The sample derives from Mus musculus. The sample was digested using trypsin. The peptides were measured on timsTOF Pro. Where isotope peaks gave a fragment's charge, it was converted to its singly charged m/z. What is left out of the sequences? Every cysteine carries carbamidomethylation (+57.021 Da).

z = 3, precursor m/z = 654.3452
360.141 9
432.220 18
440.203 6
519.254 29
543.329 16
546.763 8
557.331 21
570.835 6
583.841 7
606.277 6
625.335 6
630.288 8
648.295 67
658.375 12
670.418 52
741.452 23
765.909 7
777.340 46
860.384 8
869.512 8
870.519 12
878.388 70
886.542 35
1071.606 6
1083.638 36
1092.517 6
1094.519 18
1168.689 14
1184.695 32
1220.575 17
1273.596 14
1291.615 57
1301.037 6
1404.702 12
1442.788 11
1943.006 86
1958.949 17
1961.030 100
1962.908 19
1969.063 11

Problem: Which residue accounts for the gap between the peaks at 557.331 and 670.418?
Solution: For a gap of 113.087, the match is leucine or isoleucine (L/I), with residue mass 113.084.

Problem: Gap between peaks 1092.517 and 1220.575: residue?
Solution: The gap is 128.058, which matches glutamine (Q), residue mass 128.059.

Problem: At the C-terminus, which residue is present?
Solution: Arginine [R].

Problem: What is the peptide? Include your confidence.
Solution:
1. KVESLIAQK[hydroxyisobutyryl]TEESADAR, 0.90

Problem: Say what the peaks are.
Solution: 360.141 [int. TEE], 432.220 [y4], 519.254 [y5], 546.763 [y9++], 557.331 [b5], 583.841 [b10-H2O++], 630.288 [y6-H2O], 648.295 [y6], 670.418 [b6], 741.452 [b7], 777.340 [y7], 860.384 [y8-H2O], 869.512 [b8], 878.388 [y8], 1083.638 [b9], 1092.517 [y9], 1184.695 [b10], 1220.575 [y10], 1273.596 [y11-H2O], 1291.615 [y11], 1404.702 [y12], 1442.788 [b12], 1961.030 [parent]